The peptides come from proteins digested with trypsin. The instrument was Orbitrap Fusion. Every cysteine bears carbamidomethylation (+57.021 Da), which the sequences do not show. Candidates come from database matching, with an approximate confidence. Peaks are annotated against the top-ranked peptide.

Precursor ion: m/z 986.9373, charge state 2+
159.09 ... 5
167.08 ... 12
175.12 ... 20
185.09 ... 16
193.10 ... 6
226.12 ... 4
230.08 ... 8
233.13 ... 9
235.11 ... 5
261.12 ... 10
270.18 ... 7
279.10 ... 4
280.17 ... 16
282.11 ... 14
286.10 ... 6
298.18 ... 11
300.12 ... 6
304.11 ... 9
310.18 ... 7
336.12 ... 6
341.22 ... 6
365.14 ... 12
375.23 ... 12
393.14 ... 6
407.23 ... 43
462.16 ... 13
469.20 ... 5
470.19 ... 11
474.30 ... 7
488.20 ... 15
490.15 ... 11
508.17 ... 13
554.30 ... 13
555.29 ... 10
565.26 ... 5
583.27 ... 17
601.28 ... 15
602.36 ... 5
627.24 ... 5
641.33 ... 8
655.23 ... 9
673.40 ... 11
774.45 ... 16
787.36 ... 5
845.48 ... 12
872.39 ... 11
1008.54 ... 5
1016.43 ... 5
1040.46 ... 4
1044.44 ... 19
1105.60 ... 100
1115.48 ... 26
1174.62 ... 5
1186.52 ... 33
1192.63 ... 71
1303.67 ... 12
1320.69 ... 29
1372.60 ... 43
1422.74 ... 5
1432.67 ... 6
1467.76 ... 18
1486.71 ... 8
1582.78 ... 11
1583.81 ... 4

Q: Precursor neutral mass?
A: 1971.860 Da; that is (m/z − 1.00728) times 2.

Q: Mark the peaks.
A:
310.18: y2 +YK
407.23: y3 +P
554.30: y4 +F
641.33: y5 +S
872.39: y7 +CA
1044.44: y9 +GD
1115.48: y10 +A
1186.52: y11 +A
1372.60: y12 +W
304.11: b3 +TSD
488.20: b5 +PS
601.28: b6 +I
787.36: b7 +W
286.10: b3-H2O
470.19: b5-H2O
583.27: b6-H2O
280.17: int(PSI-H2O)
282.11: int(SDP-H2O)
298.18: int(PSI)
300.12: int(SDP)
555.29: int(PSIWA)
159.09: Imm-W

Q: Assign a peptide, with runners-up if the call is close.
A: TSDPSIWAAGDCASFPYK
Confidence in the match: 0.99
Alternative assignments: none

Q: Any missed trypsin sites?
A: It has none.

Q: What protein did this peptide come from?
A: Pyridine nucleotide-disulfide oxidoreductase family protein (SPO3737, Q5LM27, Ruegeria pomeroyi), residues 266 to 283.

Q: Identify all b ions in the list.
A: b3, b5, b6 and b7.

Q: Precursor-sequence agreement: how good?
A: The calculated m/z is 986.9409, so the error is -3.7 ppm.